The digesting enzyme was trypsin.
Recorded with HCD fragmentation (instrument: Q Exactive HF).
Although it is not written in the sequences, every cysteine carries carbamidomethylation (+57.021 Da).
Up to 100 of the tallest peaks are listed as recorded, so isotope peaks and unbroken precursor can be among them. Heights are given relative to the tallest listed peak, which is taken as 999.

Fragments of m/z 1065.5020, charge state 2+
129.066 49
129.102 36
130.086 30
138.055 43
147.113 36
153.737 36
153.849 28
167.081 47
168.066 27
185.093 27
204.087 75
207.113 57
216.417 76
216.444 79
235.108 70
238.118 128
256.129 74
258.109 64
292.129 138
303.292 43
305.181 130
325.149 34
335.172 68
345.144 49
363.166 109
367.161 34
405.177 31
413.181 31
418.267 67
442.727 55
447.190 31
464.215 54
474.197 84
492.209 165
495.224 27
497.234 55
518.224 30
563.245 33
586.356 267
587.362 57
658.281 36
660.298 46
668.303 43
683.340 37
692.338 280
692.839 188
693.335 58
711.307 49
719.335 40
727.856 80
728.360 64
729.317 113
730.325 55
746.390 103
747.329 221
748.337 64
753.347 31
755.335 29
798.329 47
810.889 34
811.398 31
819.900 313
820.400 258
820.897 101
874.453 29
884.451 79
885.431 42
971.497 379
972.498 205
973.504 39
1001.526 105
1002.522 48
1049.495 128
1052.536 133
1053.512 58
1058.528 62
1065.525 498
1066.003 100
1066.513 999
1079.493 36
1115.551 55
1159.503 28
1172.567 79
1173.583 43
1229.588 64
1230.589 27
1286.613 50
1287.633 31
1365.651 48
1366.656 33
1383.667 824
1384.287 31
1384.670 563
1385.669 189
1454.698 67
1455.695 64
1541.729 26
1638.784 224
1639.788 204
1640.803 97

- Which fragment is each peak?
  m/z 147.113: y1
m/z 305.181: y3
m/z 418.267: y4
m/z 586.356: y6
m/z 746.390: y7
m/z 874.453: y9
m/z 971.497: y10
m/z 1058.528: y11
m/z 1115.551: y12
m/z 1172.567: y13
m/z 1229.588: y14
m/z 1286.613: y15
m/z 1383.667: y16
m/z 692.338: y16++
m/z 1454.698: y17
m/z 727.856: y17++
m/z 1541.729: y18
m/z 1638.784: y19
m/z 819.900: y19++
m/z 235.108: b2
m/z 292.129: b3
m/z 363.166: b4
m/z 492.209: b5
m/z 747.329: b8
m/z 1159.503: b14
m/z 129.102: y1-H2O
m/z 130.086: y1-NH3
m/z 1365.651: y16-H2O
m/z 683.340: y16-H2O++
m/z 719.335: y17-NH3++
m/z 810.889: y19-H2O++
m/z 474.197: b5-H2O
m/z 658.281: b7-H2O
m/z 729.317: b8-H2O
m/z 207.113: a2
m/z 335.172: a4
m/z 464.215: a5
m/z 129.066: internal-GA
m/z 167.081: internal-PS-H2O
m/z 185.093: internal-PS
m/z 238.118: internal-PSA-H2O
m/z 256.129: internal-PSA
m/z 258.109: internal-GAE
m/z 405.177: internal-FGAE
m/z 413.181: internal-PGGGGS
m/z 587.362: y6 iso1
m/z 692.839: y16++ iso1
m/z 693.335: y16++ iso2
m/z 728.360: y17++ iso1
m/z 730.325: b8-H2O iso1
m/z 748.337: b8 iso1
m/z 811.398: y19-H2O++ iso1
m/z 820.400: y19++ iso1
m/z 820.897: y19++ iso2
m/z 972.498: y10 iso1
m/z 973.504: y10 iso2
m/z 1230.589: y14 iso1
m/z 1366.656: y16-H2O iso1
m/z 1384.670: y16 iso1
m/z 1385.669: y16 iso2
m/z 1455.695: y17 iso1
m/z 1639.788: y19 iso1
m/z 1640.803: y19 iso2

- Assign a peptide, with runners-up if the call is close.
  1) SFGAEPSAPGGGGSPGACPALGTK - 0.99